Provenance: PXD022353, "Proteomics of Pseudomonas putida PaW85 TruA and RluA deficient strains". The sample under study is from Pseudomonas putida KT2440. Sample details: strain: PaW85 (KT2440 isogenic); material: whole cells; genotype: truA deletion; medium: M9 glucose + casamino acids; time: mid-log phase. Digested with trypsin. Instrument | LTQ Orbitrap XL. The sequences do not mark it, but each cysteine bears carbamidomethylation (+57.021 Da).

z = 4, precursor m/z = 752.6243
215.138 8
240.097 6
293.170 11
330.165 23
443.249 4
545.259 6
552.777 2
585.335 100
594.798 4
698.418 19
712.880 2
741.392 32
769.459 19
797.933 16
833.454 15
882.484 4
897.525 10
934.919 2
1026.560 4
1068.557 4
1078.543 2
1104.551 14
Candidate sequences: {"TIDIFYGSGTQAHNTDFIEQALPAIER": 0.90}
Modifications: none
Monoisotopic mass: 3006.4723 Da
Precursor error: -1.4 ppm
Backbone bonds with an ion: 8 of 26
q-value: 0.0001
Organism: Pseudomonas putida
Interpreted peaks:
- 215.14: b2
- 293.17: y5^2+
- 330.17: b3
- 443.25: b4
- 585.34: y5
- 698.42: y6
- 769.46: y7
- 934.92: b17^2+
- 1026.56: y9